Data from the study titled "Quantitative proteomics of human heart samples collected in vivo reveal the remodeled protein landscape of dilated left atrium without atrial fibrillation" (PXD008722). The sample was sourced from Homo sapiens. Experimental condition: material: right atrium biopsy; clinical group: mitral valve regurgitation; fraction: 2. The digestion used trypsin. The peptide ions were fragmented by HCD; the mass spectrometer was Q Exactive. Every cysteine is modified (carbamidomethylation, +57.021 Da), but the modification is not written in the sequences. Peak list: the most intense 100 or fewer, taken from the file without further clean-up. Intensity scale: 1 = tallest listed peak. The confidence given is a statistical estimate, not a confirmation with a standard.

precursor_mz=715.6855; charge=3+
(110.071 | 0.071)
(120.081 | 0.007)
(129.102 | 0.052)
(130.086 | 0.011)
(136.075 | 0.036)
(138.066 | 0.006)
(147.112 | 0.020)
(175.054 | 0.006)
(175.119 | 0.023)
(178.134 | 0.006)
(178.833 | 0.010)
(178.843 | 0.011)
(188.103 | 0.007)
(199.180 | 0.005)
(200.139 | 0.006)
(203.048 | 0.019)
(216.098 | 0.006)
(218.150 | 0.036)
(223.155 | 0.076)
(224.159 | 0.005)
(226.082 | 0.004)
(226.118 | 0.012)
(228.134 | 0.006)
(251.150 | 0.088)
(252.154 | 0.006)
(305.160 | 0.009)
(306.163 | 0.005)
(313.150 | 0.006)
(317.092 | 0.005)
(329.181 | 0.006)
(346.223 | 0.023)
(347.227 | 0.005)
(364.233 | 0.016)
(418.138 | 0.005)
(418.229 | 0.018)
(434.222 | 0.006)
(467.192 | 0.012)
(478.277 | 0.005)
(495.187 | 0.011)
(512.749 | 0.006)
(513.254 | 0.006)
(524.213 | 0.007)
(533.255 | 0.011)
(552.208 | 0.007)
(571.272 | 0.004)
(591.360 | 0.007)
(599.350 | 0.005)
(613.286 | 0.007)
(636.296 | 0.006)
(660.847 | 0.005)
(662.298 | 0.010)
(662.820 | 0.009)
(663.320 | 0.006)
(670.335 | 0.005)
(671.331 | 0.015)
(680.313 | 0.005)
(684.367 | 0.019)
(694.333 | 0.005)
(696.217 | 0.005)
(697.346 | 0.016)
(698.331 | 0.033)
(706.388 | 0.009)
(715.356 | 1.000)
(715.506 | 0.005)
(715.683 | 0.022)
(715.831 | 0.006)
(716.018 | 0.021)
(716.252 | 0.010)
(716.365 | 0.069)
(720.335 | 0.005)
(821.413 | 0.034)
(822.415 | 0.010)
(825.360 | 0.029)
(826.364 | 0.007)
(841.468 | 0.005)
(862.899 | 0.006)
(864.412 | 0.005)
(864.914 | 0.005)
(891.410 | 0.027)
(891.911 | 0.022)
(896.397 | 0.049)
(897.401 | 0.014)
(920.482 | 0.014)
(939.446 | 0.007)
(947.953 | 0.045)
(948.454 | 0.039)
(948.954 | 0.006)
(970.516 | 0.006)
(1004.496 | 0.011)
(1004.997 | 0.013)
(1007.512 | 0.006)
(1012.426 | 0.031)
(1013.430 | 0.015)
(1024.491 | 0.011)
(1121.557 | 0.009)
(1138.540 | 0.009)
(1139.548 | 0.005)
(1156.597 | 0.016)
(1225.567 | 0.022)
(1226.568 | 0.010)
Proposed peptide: HLIGGLDDVSNKAYEDAEAK
Reliability: almost certain
Modifications: none
Elemental formula: C92H145N25O34
Theoretical neutral mass: 2144.0386 Da
Mass error: -1.8 ppm
Matched intensity: 41%
Backbone bonds with an ion: 18 of 19
Protein: cGMP-dependent protein kinase 1 (PRKG1, Q13976)
Protein positions: 323-342
Measured neutral mass: 2144.035 Da
Residues whose order the peaks leave open: A17-E18
Ions assigned: 110.071 imm(H), 129.102 y1-18, 130.086 y1-17, 136.075 imm(Y), 147.112 y1, 200.139 y2-18, 218.150 y2, 223.155 a2, 224.159 a2 isotope, 228.134 int. IGG, 251.150 b2, 252.154 b2 isotope, 329.181 y3-18, 346.223 b3-18, 347.227 b3-18 isotope, 364.233 b3, 418.229 y4, 478.277 b5, 512.749 y9(2+), 513.254 y9(2+) isotope, 533.255 y5, 591.360 b6, 613.286 y11(2+), 660.847 b13(2+), 662.298 y6, 662.820 y12(2+), 663.320 y12(2+) isotope, 706.388 b7, 715.683 precursor(3+), 716.018 precursor(3+) isotope, 720.335 y13(2+), 821.413 b8, 822.415 b8 isotope, 825.360 y7, 826.364 y7 isotope, 862.899 y16(2+), 864.412 b16(2+), 864.914 b16(2+) isotope, 891.410 y17(2+), 891.911 y17(2+) isotope, 896.397 y8, 897.401 y8 isotope, 920.482 b9, 939.446 y18-17(2+), 947.953 y18(2+), 948.454 y18(2+) isotope, 948.954 y18(2+) 2nd isotope, 1004.496 y19(2+), 1004.997 y19(2+) isotope, 1007.512 b10, 1024.491 y9, 1121.557 b11, 1138.540 y10, 1139.548 y10 isotope, 1225.567 y11, 1226.568 y11 isotope